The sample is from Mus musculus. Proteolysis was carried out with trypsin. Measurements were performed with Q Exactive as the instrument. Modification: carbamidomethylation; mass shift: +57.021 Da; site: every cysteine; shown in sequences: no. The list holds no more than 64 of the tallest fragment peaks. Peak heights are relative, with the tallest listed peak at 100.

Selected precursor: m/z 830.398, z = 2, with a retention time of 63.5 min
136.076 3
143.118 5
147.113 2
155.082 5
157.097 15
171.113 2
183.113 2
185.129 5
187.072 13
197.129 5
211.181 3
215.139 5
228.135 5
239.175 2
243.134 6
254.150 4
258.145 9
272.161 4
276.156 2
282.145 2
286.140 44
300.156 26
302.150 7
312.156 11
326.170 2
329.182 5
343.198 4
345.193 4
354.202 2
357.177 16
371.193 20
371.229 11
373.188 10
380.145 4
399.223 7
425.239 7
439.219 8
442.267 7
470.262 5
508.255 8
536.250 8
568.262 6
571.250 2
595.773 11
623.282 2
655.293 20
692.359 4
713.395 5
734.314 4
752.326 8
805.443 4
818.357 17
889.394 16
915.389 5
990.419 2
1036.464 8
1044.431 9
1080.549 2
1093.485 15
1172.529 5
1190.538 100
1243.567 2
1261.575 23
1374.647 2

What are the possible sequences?
1. VGEIAPGFAYSEYEK (very high, 99%)

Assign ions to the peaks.
147.113: y1, 276.156: y2, 439.219: y3, 568.262: y4, 655.293: y5, 818.357: y6, 889.394: y7, 1036.464: y8, 1093.485: y9, 1190.538: y10, 595.773: y10(2+), 1261.575: y11, 1374.647: y12, 157.097: b2, 286.140: b3, 399.223: b4, 470.262: b5, 1172.529: y10-H2O, 1243.567: y11-H2O, 258.145: a3, 371.229: a4, 442.267: a5, 155.082: internal PG, 185.129: internal IA, 187.072: internal GE, 215.139: internal EI-CO, 243.134: internal EI, 282.145: internal GEI-H2O, 300.156: internal GEI, 302.150: internal PGF, 371.193: internal GEIA, 373.188: internal APGF, 380.145: internal YSE, 536.250: internal PGFAY, 623.282: internal PGFAYS, 136.076: imm Y

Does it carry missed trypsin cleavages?
None present.

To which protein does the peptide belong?
Titin (Ttn, A2ASS6), residues 1204 to 1218.

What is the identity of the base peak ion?
The signal at m/z 1190.538 corresponds to y10, namely the last 10 residues (PGFAYSEYEK), charge 1+.

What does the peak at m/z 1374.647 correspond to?
m/z 1374.647: y12, the last 12 residues (IAPGFAYSEYEK), charge 1+.